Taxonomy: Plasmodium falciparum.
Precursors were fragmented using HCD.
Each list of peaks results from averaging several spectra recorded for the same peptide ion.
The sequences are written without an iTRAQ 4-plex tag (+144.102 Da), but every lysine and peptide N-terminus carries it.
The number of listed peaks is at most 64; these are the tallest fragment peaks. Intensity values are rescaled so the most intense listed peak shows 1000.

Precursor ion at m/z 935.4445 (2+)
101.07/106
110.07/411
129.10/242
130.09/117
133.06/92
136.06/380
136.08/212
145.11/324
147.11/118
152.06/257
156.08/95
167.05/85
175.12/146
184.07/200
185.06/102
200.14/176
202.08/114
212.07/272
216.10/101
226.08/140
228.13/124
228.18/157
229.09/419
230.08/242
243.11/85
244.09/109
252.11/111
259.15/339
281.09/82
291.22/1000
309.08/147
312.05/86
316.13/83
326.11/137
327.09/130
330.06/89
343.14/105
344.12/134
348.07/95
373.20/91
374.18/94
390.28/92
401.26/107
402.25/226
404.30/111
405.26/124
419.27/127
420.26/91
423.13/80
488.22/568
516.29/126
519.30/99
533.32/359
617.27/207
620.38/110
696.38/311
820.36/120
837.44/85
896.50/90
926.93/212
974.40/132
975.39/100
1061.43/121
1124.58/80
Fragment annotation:
* 291.22 = y1
* 419.27 = y2
* 533.32 = y3
* 696.38 = y4
* 896.50 = y6
* 1124.58 = y8
* 259.15 = b1
* 373.20 = b2
* 488.22 = b3
* 617.27 = b4
* 974.40 = b7
* 1061.43 = b8
* 401.26 = y2-H2O
* 402.25 = y2-NH3
* 516.29 = y3-NH3
* 926.93 = precursor-NH3(2+)
* 316.13 = internal NNS
* 101.07 = imm Q
* 136.08 = imm Y
* 145.11 = cleaved tag
* 975.39 = b7 13C
Candidate: NNDEENNSLYNQK [secure, 99%]
PTMs: only the fixed ones | Backbone bonds with an ion: 11 of 12 | Order not fixed by the main ion series: none